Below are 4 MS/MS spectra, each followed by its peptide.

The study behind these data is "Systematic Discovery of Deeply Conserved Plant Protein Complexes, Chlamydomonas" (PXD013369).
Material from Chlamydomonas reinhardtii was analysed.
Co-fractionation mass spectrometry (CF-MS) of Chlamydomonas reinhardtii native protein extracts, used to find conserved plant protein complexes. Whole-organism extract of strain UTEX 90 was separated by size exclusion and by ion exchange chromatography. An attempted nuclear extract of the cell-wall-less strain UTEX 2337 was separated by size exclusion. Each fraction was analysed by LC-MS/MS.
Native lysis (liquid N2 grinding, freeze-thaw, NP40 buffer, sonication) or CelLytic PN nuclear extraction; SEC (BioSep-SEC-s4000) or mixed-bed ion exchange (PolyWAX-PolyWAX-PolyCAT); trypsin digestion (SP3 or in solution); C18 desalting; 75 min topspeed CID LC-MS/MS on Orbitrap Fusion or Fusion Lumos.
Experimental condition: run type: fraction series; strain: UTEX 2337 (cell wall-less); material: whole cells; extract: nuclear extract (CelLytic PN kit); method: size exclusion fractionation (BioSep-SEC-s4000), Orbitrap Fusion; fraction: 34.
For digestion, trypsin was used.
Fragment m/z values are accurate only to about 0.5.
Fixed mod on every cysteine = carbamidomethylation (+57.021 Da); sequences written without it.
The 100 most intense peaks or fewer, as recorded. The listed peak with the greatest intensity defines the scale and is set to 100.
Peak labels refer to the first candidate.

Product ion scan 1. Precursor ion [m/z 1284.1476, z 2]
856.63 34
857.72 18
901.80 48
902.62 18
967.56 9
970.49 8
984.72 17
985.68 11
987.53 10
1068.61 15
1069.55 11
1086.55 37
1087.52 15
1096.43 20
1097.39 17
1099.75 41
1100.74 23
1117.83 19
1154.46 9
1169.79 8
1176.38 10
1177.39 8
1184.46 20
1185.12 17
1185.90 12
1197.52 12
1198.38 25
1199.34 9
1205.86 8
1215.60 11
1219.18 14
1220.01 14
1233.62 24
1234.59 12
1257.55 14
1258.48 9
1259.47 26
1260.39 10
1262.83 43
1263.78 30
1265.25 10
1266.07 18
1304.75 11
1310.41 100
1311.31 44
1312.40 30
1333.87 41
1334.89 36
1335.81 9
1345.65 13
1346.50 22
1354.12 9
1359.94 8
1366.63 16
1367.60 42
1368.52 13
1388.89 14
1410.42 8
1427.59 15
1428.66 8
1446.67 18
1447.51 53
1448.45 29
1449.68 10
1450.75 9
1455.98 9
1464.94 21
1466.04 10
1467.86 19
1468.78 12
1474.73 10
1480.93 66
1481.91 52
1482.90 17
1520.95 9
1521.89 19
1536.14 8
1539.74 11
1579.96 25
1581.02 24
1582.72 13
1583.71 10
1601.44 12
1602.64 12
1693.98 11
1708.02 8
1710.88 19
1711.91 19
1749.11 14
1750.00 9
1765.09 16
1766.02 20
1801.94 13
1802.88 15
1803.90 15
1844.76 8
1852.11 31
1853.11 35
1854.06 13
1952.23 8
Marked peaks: y8+ = 856.63, y9+ +Q = 984.72, y10+ +D = 1099.75, y11+ +Y = 1262.83, y12+ +A = 1333.87, y13+ +F = 1480.93, y14+ +V = 1579.96, y15+ +Q = 1708.02, y16+ +G = 1765.09, y17+ +S = 1852.11, b10+ = 987.53, b11+ +V = 1086.55, b12+ +F = 1233.62, b13+ +A = 1304.75, b14+ +Y = 1467.86, b15+ +D = 1582.72, b16+ +Q = 1710.88, b10-NH3+ = 970.49, b11-H2O+ = 1068.61, y8+ isotope = 857.72, y9+ isotope = 985.68, b11+ isotope = 1087.52, y10+ isotope = 1100.74, b12+ isotope = 1234.59, y11+ isotope = 1263.78, y12+ isotope = 1334.89, b14+ isotope = 1468.78, y13+ isotope = 1481.91, y14+ isotope = 1581.02, b15+ isotope = 1583.71, b16+ isotope = 1711.91, y16+ isotope = 1766.02, y17+ isotope = 1853.11
ID: TAQGEEVSGQVFAYDQPSSLLVLK selected as M+1
Reliability: probable
Other candidates: none
Molecular formula: C114H180N28O39 | Calculated monoisotopic mass: 2565.2962 Da | Species: Chlamydomonas reinhardtii

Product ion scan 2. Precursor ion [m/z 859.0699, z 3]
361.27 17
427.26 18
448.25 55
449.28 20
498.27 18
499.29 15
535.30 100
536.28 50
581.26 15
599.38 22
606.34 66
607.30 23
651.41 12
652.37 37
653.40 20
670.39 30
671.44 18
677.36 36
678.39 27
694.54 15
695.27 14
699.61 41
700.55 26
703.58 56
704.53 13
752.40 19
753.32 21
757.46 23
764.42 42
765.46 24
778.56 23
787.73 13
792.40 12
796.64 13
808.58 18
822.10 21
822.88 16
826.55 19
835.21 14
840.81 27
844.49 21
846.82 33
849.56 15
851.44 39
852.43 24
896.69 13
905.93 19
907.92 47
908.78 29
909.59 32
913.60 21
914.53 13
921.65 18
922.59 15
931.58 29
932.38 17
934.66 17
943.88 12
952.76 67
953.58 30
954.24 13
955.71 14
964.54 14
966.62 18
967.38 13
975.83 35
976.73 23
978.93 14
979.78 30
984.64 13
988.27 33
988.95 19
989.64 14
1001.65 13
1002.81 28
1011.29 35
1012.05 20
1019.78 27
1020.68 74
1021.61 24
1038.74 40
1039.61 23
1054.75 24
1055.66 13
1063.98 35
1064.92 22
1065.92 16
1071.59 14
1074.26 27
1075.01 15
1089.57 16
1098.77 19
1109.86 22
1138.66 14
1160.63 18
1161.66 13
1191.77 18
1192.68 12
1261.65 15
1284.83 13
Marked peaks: y2+ +WR = 361.27, y3+ +S = 448.25, y4+ +S = 535.30, y5+ +A = 606.34, y6+ +A = 677.36, y7+ +S = 764.42, y8+ +S = 851.44, y9+ +L = 964.54, y11+ +SS = 1138.66, y16++ = 778.56, y17++ +S = 822.10, y20++ +SSS = 952.76, y21++ +A = 988.27, y22++ +T = 1038.74, y23++ +A = 1074.26, b6+ = 427.26, b7+ +A = 498.27, b8+ +T = 599.38, b9+ +A = 670.39, b10+ +S = 757.46, b11+ +S = 844.49, b12+ +S = 931.58, b14+ +SA = 1089.57, b15+ +A = 1160.63, b16+ +T = 1261.65, b24++ = 984.64, b26++ +AS = 1063.98, b9-H2O+ = 652.37, b14-H2O+ = 1071.59, b25-H2O++ = 1011.29, y3+ isotope = 449.28, y5+ isotope = 607.30, b9-H2O+ isotope = 653.40, y7+ isotope = 765.46, y8+ isotope = 852.43, b15+ isotope = 1161.66
ID: AAAAAAATASSSSAATSSSSLSSAASSWR selected as M+2
Reliability: confident
Other candidates: none
Molecular formula: C103H169N33O44 | Calculated monoisotopic mass: 2572.2001 Da | Species: Chlamydomonas reinhardtii

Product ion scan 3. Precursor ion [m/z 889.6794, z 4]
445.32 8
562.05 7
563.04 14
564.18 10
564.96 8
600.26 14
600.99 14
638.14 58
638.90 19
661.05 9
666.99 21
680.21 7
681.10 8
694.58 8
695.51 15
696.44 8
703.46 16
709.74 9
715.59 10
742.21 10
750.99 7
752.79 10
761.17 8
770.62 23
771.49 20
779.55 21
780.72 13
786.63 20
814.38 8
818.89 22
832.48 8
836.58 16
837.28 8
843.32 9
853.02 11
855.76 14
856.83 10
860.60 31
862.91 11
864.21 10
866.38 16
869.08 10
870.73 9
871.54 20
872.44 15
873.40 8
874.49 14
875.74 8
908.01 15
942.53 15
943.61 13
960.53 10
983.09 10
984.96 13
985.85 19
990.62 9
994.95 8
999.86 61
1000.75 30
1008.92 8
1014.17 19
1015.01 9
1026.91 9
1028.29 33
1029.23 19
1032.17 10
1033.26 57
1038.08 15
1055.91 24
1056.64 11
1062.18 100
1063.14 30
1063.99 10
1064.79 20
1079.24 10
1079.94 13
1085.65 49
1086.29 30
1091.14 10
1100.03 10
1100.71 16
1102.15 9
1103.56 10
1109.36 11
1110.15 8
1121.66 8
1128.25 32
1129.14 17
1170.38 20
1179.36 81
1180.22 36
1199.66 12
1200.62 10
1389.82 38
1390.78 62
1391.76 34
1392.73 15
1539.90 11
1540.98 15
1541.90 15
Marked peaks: y21++ = 999.86, y22++ +G = 1028.29, y24++ +EA = 1128.25, y33+++ = 1033.26, y34+++ +S = 1062.18, y35+++ +A = 1085.65, b14+ = 1199.66, b14++ = 600.26, b16++ +TE = 715.59, b17++ +A = 750.99, b18++ +G = 779.55, b20++ +PS = 871.54, b31++ = 1390.78, b34++ or y33-H2O++ = 1539.90, b14+ isotope = 1200.62
ID: GTAAASGSGSMLHATEAGPSPTERPAASAGTQIGGSVSK selected as M+1
Reliability: probable
Other candidates: GTAAASGSGSMLHATEAGPSPTERPAASAGTQ[Deamidated]IGGSVSK (unlikely)
The 1 Da shift has two readings: isotope or deamidation.
Molecular formula: C145H240N46O56S | Calculated monoisotopic mass: 3553.7067 Da | Species: Chlamydomonas reinhardtii

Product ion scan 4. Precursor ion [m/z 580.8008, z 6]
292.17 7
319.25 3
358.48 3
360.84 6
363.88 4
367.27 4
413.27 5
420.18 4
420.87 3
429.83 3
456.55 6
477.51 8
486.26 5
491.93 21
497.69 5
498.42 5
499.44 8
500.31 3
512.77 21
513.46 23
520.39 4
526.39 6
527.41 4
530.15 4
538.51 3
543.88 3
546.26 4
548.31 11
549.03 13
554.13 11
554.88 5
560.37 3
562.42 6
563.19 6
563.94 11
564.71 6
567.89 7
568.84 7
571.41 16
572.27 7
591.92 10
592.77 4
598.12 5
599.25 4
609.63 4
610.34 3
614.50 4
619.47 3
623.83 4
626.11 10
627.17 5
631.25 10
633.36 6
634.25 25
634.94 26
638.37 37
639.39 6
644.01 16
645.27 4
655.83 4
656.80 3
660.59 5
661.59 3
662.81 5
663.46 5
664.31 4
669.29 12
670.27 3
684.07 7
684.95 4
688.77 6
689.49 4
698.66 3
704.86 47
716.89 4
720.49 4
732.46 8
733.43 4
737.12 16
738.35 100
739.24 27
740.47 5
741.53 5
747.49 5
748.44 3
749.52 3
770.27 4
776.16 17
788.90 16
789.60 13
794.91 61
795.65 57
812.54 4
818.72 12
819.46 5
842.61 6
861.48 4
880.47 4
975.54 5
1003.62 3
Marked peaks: y5+ = 631.25, y9++ = 563.94, y10++ +C = 644.01, y11++ +W = 737.12, y18+++ = 738.35, y20+++ +GL = 794.91, y21+++ +A = 818.72, b2+ +YK = 292.17, b8++ = 477.51, b9++ +A = 512.77, b10++ +A = 548.31, b19+++ = 669.29
ID: YKPTHVLNAAGLTGRPNVDWCETHKLETIR selected as M+3
Reliability: probable
Other candidates: none
Molecular formula: C153H242N46O45S | Calculated monoisotopic mass: 3475.7783 Da | Species: Chlamydomonas reinhardtii